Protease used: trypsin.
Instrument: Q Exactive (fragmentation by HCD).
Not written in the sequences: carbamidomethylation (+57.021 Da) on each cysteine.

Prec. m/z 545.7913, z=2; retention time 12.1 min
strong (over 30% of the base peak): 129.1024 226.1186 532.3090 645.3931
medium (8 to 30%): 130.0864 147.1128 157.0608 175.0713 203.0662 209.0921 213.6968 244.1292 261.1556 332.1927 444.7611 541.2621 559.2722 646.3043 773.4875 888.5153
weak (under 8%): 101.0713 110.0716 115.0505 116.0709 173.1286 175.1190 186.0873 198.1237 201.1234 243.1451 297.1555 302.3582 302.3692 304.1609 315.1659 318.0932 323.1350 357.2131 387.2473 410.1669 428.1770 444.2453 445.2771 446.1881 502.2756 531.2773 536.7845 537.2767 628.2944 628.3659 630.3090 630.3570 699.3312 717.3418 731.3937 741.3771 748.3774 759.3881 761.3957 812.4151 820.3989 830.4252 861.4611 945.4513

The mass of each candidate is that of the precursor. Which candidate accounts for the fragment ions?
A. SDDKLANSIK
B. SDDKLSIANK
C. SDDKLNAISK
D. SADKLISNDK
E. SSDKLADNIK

The answer is SDDKLSIANK, option B. Matches among the b and y ions: 13 for A, 18 for B, 12 for C, 3 for D and 5 for E.

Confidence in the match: almost certain
Fragment ions: y1 (147.1128); y2 (261.1556); y3 (332.1927); y4 (445.2771); y5 (532.3090); y6 (645.3931); y7 (773.4875); y7^2+ (387.2473); y8 (888.5153); y8^2+ (444.7611); y9^2+ (502.2756); b2 (203.0662); b3 (318.0932); b4 (446.1881); b5 (559.2722); b6 (646.3043); b7 (759.3881); b8 (830.4252); y1-18 (129.1024); y1-17 (130.0864); y2-18 (243.1451); y2-17 (244.1292); y3-17 (315.1659); y6-17 (628.3659); b4-18 (428.1770); b5-18 (541.2621); b6-18 (628.2944); b7-18 (741.3771); b8-18 (812.4151); a2 (175.0713); a5 (531.2773); a7 (731.3937); p-18^2+ (536.7845); p-17^2+ (537.2767); LS-28 internal (173.1286); AN internal (186.0873); LS internal (201.1234); DKL internal (357.2131); DKLS internal (444.2453)